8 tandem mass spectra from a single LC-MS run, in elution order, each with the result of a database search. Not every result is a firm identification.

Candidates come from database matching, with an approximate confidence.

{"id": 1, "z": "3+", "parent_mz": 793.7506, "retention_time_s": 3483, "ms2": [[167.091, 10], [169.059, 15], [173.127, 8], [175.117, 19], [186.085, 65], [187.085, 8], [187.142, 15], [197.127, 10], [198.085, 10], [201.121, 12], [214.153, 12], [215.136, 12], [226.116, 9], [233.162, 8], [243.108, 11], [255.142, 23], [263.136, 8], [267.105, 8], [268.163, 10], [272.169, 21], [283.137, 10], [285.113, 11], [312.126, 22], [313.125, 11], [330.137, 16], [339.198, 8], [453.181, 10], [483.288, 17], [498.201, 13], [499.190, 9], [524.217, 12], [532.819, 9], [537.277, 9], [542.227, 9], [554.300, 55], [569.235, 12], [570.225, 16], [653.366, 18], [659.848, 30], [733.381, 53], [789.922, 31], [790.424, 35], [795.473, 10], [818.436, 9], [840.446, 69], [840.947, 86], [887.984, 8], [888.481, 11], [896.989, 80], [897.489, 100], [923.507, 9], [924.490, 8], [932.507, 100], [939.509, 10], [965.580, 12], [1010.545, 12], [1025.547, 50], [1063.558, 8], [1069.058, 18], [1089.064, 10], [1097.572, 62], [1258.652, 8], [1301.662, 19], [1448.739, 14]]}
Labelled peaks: {"175.117": "y1", "272.169": "y2", "554.300": "y5", "653.366": "y6", "659.848": "y12^2+", "733.381": "y13^2+", "789.922": "y14^2+", "840.446": "y15^2+", "896.989": "y16^2+", "932.507": "y17^2+", "1025.547": "y18^2+", "1069.058": "y19^2+", "1097.572": "y20^2+", "186.085": "b2", "243.108": "b3", "330.137": "b4", "255.142": "y2-NH3", "537.277": "y5-NH3", "939.509": "y8-NH3", "1010.545": "y9-NH3", "1301.662": "y12-NH3", "1448.739": "y13-NH3", "887.984": "y16-H2O^2+", "888.481": "y16-NH3^2+", "923.507": "y17-H2O^2+", "1089.064": "y20-NH3^2+", "312.126": "b4-H2O", "498.201": "b5-H2O", "569.235": "b6-H2O", "187.142": "int. LT-CO", "197.127": "int. VP", "215.136": "int. LT", "226.116": "int. QP", "283.137": "int. PGQ", "790.424": "y14^2+ M+1", "840.947": "y15^2+ M+1", "897.489": "y16^2+ M+1"}
Potential peptides:
1. [+57.0215]-GAGSWALTLFGFSAFRVPGQPR (prob. 55%)

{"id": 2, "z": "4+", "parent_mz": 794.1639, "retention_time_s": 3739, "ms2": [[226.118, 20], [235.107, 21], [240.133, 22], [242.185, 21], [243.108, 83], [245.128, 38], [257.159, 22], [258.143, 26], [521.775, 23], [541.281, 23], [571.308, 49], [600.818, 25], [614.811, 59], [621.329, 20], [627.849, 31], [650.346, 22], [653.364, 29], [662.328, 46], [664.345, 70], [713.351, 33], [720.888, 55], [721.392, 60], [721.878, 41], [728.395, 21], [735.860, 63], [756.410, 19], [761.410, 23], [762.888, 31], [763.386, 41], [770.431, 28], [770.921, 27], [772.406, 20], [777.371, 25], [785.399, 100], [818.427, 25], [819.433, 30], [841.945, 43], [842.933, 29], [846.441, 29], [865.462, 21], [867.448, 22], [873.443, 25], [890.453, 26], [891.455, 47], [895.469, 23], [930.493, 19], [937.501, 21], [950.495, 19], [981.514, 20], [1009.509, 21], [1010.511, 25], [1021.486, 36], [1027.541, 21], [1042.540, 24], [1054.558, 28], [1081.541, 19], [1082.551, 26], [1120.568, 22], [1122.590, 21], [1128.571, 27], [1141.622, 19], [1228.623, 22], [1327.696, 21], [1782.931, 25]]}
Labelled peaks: {"777.371": "y7", "890.453": "y8", "1021.486": "y9", "1120.568": "y10", "235.107": "b2", "818.427": "b23^3+", "1009.509": "b28^3+", "258.143": "y2-H2O", "865.462": "y16-H2O^2+", "761.410": "b14-NH3^2+", "891.455": "y8 M+1"}
Potential peptides:
1. SFPFVSKTLGVDFIDVATKVMIGESIDEK selected as M+1 (prob. 85%)
Residues the ladder does not order: S1-F2, P3-K19, E24-E28

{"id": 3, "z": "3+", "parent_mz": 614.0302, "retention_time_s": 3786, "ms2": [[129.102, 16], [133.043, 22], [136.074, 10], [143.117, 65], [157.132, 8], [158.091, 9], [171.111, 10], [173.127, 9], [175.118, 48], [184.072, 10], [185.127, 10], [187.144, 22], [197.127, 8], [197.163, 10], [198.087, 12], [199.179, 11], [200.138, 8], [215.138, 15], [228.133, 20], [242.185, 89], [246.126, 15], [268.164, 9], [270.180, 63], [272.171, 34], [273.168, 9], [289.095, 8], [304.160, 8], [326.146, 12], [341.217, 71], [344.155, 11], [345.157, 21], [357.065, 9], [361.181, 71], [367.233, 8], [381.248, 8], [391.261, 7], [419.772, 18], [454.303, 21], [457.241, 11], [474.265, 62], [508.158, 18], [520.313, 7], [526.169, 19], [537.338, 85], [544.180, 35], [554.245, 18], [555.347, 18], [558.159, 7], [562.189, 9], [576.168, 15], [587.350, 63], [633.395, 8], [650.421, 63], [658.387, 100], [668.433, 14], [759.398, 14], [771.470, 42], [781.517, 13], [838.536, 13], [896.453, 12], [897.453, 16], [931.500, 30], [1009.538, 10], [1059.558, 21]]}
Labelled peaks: {"175.118": "y1", "304.160": "y2", "361.181": "y3", "474.265": "y4", "587.350": "y5", "658.387": "y6", "771.470": "y7", "931.500": "y8", "1059.558": "y10", "171.111": "b1", "270.180": "b2", "341.217": "b3", "454.303": "b4", "555.347": "b5", "668.433": "b6", "781.517": "b7", "838.536": "b8", "158.091": "y1-NH3", "344.155": "y3-NH3", "457.241": "y4-NH3", "537.338": "b5-H2O", "650.421": "b6-H2O", "143.117": "a1", "242.185": "a2", "157.132": "int. AL-CO", "185.127": "int. AL", "187.144": "int. LT-CO", "197.127": "int. LT-H2O", "215.138": "int. LT", "289.095": "int. GAC[+57.0215]", "345.157": "int. AC[+57.0215]L", "133.043": "immonium C(cam)"}
Potential peptides:
1. [+57.0215]-LVALTLLGAC[+57.0215]LALIGER (prob. 85%)
Residues the ladder does not order: none

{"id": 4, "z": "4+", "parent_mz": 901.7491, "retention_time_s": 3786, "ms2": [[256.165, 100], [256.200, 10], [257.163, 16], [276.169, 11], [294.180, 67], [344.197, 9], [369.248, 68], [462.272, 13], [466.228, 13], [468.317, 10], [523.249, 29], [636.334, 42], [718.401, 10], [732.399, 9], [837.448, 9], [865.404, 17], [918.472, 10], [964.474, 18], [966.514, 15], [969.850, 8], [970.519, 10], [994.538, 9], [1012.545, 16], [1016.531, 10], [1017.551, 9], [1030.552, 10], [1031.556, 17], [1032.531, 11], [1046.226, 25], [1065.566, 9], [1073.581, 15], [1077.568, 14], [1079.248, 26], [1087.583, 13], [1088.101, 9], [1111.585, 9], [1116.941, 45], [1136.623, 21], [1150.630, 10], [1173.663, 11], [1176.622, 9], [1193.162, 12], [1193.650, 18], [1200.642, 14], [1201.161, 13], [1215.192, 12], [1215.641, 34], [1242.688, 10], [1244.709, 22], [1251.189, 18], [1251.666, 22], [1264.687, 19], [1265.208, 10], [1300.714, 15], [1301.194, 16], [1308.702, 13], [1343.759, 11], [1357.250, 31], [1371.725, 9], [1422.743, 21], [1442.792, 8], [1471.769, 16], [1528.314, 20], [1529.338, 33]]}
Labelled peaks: {"294.180": "y2", "466.228": "y4", "523.249": "y5", "636.334": "y6", "865.404": "y8", "964.474": "y9", "1077.568": "y10", "1176.622": "y11", "969.850": "y29^3+", "1012.545": "y31^3+", "1046.226": "y32^3+", "1079.248": "y33^3+", "1116.941": "y34^3+", "256.165": "b2", "369.248": "b3", "468.317": "b4", "276.169": "y2-H2O"}
Potential peptides:
1. [+57.0215]-VVLVTGAGGGLGRAYALAFAERGALVIVNDLGGDFK (prob. 40%)

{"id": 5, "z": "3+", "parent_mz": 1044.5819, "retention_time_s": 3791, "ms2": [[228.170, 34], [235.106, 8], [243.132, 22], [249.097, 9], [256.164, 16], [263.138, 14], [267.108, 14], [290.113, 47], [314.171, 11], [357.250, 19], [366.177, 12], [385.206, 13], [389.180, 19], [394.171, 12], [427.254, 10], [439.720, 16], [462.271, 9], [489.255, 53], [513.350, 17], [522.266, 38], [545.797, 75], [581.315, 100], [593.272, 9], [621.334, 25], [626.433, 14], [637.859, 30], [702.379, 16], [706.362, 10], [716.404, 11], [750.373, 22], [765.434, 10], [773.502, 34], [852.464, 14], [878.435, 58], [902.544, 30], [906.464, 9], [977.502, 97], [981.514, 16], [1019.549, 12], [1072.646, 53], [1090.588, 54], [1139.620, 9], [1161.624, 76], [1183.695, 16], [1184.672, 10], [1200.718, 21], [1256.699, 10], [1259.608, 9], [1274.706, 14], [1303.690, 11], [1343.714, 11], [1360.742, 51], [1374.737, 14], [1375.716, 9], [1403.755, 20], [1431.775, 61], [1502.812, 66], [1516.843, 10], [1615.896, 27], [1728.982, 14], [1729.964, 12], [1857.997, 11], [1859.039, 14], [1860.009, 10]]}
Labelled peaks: {"357.250": "y3", "513.350": "y4", "626.433": "y5", "773.502": "y6", "902.544": "y7", "1072.646": "y9", "1200.718": "y10", "1360.742": "y11", "1431.775": "y12", "1502.812": "y13", "1615.896": "y14", "1728.982": "y15", "256.164": "b2", "385.206": "b3", "522.266": "b4", "621.334": "b5", "750.373": "b6", "878.435": "b7", "439.720": "b7^2+", "977.502": "b8", "489.255": "b8^2+", "1090.588": "b9", "545.797": "b9^2+", "1161.624": "b10", "581.315": "b10^2+", "1274.706": "b11", "637.859": "b11^2+", "1403.755": "b12", "702.379": "b12^2+", "1516.843": "b13", "1343.714": "y11-NH3", "1256.699": "b11-H2O", "228.170": "a2", "243.132": "int. IE", "249.097": "int. EH-H2O", "267.108": "int. EH", "314.171": "int. AIE", "366.177": "int. VEH", "427.254": "int. LAIE"}
Potential peptides:
1. [+57.0215]-VVEHVEQVLAIELLAAC[+57.0215]QGIEFLRPLK (prob. 65%)

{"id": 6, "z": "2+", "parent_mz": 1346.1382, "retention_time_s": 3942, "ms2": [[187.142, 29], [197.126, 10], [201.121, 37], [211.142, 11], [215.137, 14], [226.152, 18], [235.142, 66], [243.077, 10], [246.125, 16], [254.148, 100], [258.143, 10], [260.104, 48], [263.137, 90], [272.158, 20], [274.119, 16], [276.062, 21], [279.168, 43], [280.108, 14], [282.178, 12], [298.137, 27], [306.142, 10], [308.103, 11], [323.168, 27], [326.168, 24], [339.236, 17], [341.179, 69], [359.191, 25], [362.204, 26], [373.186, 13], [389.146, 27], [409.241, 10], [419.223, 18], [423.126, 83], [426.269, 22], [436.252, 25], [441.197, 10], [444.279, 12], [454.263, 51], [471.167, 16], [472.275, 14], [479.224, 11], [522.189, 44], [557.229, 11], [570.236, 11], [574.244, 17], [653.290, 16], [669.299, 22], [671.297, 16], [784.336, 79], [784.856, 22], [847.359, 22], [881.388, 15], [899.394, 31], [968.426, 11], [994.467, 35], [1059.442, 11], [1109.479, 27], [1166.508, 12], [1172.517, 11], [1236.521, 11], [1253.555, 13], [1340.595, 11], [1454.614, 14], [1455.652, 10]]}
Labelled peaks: {"279.168": "y2", "263.137": "b2", "362.204": "b3", "669.299": "b5", "784.336": "b6", "881.388": "b7", "994.467": "b8", "1109.479": "b9", "1166.508": "b10", "1253.555": "b11", "1340.595": "b12", "1454.614": "b13", "419.223": "y4-H2O", "235.142": "a2", "254.148": "int. IGT-H2O", "258.143": "int. SIG", "272.158": "int. IGT", "326.168": "int. DPL", "359.191": "int. SIGT", "373.186": "int. C[+57.0215]LV", "389.146": "int. IDC[+57.0215]", "441.197": "int. DPLD"}
Potential peptides:
1. YVVC[+57.0215]FDPLDGSSNIDC[+57.0215]LVSIGTIF (prob. 99%)
Residues the ladder does not order: Y1-V2, C4-F5, I14-T22, I23-F24

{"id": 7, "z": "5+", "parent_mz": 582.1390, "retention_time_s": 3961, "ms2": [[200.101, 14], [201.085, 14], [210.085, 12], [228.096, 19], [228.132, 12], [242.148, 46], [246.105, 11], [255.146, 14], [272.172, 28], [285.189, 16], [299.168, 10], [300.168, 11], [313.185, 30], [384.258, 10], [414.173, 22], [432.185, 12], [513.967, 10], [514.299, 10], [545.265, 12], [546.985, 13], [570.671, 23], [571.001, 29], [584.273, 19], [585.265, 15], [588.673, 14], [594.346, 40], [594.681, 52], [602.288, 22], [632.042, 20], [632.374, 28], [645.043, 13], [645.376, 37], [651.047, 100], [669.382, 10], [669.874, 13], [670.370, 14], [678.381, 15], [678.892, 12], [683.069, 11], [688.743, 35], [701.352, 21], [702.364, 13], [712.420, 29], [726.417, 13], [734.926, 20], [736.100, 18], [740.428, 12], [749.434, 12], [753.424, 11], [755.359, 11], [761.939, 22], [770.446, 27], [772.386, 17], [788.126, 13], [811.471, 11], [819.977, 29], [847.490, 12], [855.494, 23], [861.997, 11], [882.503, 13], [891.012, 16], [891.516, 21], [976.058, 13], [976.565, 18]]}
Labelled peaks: {"272.172": "y2", "514.299": "y7^2+", "678.381": "y11^2+", "734.926": "y12^2+", "770.446": "y13^2+", "513.967": "y13^3+", "819.977": "y14^2+", "546.985": "y14^3+", "855.494": "y15^2+", "570.671": "y15^3+", "891.012": "y16^2+", "594.346": "y16^3+", "632.042": "y17^3+", "976.058": "y18^2+", "651.047": "y18^3+", "688.743": "y19^3+", "712.420": "y20^3+", "736.100": "y21^3+", "788.126": "y23^3+", "246.105": "b2", "432.185": "b3", "545.265": "b4", "602.288": "b5", "701.352": "b6", "772.386": "b7", "255.146": "y2-NH3", "669.382": "y11-H2O^2+", "669.874": "y11-NH3^2+", "726.417": "y12-NH3^2+", "761.939": "y13-NH3^2+", "811.471": "y14-NH3^2+", "882.503": "y16-NH3^2+", "228.096": "b2-H2O", "414.173": "b3-H2O", "584.273": "b5-H2O", "228.132": "int. GVA", "242.148": "int. VAA", "299.168": "int. GVAA", "300.168": "int. WL", "313.185": "int. AALG", "571.001": "y15^3+ M+1", "594.681": "y16^3+ M+1", "632.374": "y17^3+ M+1", "670.370": "y11-NH3^2+ M+1", "891.516": "y16^2+ M+1", "976.565": "y18^2+ M+1"}
Potential peptides:
1. [+57.0215]-STWLGVAALGLAAVALGTVAWRRTRPR (prob. 75%)

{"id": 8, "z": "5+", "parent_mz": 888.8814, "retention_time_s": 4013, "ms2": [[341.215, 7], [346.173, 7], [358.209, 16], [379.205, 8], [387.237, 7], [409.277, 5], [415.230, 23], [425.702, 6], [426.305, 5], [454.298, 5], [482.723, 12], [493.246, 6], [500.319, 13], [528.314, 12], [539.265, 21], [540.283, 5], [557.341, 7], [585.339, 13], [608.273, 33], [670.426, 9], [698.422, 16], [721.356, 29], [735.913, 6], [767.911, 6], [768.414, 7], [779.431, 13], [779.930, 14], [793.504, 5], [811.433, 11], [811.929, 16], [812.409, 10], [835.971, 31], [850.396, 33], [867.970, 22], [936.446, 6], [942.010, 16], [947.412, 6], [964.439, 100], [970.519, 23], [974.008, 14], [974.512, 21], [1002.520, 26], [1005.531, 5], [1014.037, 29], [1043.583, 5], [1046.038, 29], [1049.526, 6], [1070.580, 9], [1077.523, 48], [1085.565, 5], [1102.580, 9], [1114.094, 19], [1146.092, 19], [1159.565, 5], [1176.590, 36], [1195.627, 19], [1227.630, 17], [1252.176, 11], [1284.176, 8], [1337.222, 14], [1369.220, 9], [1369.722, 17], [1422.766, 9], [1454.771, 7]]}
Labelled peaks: {"767.911": "y13^2+", "811.433": "y14^2+", "867.970": "y15^2+", "974.008": "y17^2+", "1002.520": "y18^2+", "1046.038": "y19^2+", "1102.580": "y20^2+", "1146.092": "y21^2+", "1227.630": "y22^2+", "1284.176": "y23^2+", "1369.220": "y25^2+", "379.205": "b3", "493.246": "b4", "608.273": "b5", "721.356": "b6", "850.396": "b7", "425.702": "b7^2+", "964.439": "b8", "482.723": "b8^2+", "1077.523": "b9", "539.265": "b9^2+", "1176.590": "b10", "735.913": "y13-CH4SO^2+", "779.431": "y14-CH4SO^2+", "835.971": "y15-CH4SO^2+", "942.010": "y17-CH4SO^2+", "970.519": "y18-CH4SO^2+", "1014.037": "y19-CH4SO^2+", "1070.580": "y20-CH4SO^2+", "1114.094": "y21-CH4SO^2+", "1195.627": "y22-CH4SO^2+", "1337.222": "y25-CH4SO^2+", "947.412": "b8-NH3", "1159.565": "b10-NH3", "936.446": "a8", "1049.526": "a9", "341.215": "int. LGIG", "358.209": "int. PFL", "415.230": "int. PFLG", "528.314": "int. PFLGI", "768.414": "y13^2+ M+1", "779.930": "y14-CH4SO^2+ M+1", "811.929": "y14^2+ M+1", "974.512": "y17^2+ M+1", "1369.722": "y25^2+ M+1"}
Potential peptides:
1. [+57.0215]-AHLNDLENIVPFLGIGLLYSLSGPDLSTALM[+15.9949]HFRIFVGAR (prob. 60%)
2. AH[+57.0215]LNDLENIVPFLGIGLLYSLSGPDLSTALM[+15.9949]HFRIFVGAR (prob. 10%)

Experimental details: For digestion, trypsin was used. Peptide fragmentation: HCD.